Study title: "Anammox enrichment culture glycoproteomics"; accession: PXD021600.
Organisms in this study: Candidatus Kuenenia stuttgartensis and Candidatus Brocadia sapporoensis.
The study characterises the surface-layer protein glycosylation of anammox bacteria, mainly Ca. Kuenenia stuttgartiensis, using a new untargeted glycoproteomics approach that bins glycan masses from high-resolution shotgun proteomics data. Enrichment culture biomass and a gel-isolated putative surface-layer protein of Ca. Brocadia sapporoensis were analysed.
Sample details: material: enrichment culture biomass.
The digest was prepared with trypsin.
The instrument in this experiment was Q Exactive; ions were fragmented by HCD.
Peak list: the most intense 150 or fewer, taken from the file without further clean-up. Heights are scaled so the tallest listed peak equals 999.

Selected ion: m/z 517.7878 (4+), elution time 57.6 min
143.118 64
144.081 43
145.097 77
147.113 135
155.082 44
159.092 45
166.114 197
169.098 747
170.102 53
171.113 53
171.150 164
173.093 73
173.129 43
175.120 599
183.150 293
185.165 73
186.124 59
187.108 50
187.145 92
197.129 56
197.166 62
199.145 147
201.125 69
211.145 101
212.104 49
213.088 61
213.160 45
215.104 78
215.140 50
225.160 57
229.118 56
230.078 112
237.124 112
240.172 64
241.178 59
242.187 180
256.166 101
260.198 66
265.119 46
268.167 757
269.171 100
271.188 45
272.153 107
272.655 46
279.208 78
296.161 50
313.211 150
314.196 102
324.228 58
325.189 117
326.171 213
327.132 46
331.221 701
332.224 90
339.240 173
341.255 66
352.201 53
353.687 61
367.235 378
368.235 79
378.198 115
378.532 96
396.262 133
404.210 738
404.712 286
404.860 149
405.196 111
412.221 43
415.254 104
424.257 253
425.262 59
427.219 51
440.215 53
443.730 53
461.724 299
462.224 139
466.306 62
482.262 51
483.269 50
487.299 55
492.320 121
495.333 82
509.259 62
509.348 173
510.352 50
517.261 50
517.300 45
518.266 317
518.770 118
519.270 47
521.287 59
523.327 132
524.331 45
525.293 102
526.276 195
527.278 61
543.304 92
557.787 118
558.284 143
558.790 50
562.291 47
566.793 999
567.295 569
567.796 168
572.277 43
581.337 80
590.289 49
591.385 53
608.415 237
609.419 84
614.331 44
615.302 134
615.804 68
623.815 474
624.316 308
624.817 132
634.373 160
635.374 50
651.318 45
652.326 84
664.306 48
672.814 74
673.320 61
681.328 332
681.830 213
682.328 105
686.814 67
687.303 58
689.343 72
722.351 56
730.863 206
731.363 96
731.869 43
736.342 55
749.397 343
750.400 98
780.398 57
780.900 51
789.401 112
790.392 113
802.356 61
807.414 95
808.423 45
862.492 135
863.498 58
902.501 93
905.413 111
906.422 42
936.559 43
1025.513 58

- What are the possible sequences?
  LKPAVVVDNPLDTYPDRR
How sure: very strong
Alternatives: n/a

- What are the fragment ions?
  internal AV-CO: 143.118
y2 2+: 166.114
internal PA: 169.098
internal PA M+1: 170.102
internal AV: 171.113
internal VV-CO: 171.150
y1: 175.120
internal PL-CO: 183.150
internal VD-CO: 187.108
b4-NH3 2+: 197.129
internal VV: 199.145
internal LD-CO: 201.125
internal PL: 211.145
internal NP: 212.104
internal PD: 213.088
internal VD: 215.104
b2-NH3: 225.160
internal LD: 229.118
internal DN: 230.078
internal TY-CO: 237.124
b2: 242.187
internal TY: 265.119
internal PAV: 268.167
internal PAV M+1: 269.171
y4 2+: 272.153
y4 2+ M+1: 272.655
y2-H2O: 313.211
y2-NH3: 314.196
internal NPL: 325.189
internal PLD: 326.171
internal DNP: 327.132
y2: 331.221
y2 M+1: 332.224
b3: 339.240
y5 2+: 353.687
internal PAVV: 367.235
internal PAVV M+1: 368.235
y9 3+: 378.198
y9 3+ M+1: 378.532
internal KPAV: 396.262
y6 2+: 404.210
y6 2+ M+1: 404.712
internal PLDT: 427.219
internal DNPL: 440.215
y7 2+: 461.724
y7 2+ M+1: 462.224
internal PAVVV: 466.306
b5-NH3: 492.320
y8-H2O 2+: 509.259
b5: 509.348
b5 M+1: 510.352
y4-H2O: 525.293
y4-NH3: 526.276
y4-NH3 M+1: 527.278
y4: 543.304
y9-H2O 2+: 557.787
y9-NH3 2+: 558.284
y9-NH3 2+ M+1: 558.790
y9 2+: 566.793
y9 2+ M+1: 567.295
y9 2+ M+2: 567.796
b6-NH3: 591.385
b6: 608.415
b6 M+1: 609.419
y10-NH3 2+: 615.302
y10-NH3 2+ M+1: 615.804
y10 2+: 623.815
y10 2+ M+1: 624.316
y10 2+ M+2: 624.817
y11-NH3 2+: 672.814
y11-NH3 2+ M+1: 673.320
y11 2+: 681.328
y11 2+ M+1: 681.830
y11 2+ M+2: 682.328
y5-NH3: 689.343
y12-NH3 2+: 722.351
y12 2+: 730.863
y12 2+ M+1: 731.363
y12 2+ M+2: 731.869
y13 2+: 780.398
y13 2+ M+1: 780.900
y6-H2O: 789.401
y6-NH3: 790.392
y6: 807.414
y6 M+1: 808.423
y7-NH3: 905.413
y7-NH3 M+1: 906.422
b9: 936.559

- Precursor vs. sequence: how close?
  The theoretical value, m/z 517.7851, yields a relative error of +5.2 ppm.

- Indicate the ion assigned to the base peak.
  At m/z 566.793: y9 2+, corresponding to the last 9 residues (PLDTYPDRR), charge 2+.

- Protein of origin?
  Nitrite oxidoreductase subunit A (narG, Q1PZD8, Kuenenia stuttgartiensis), residues 31 to 48.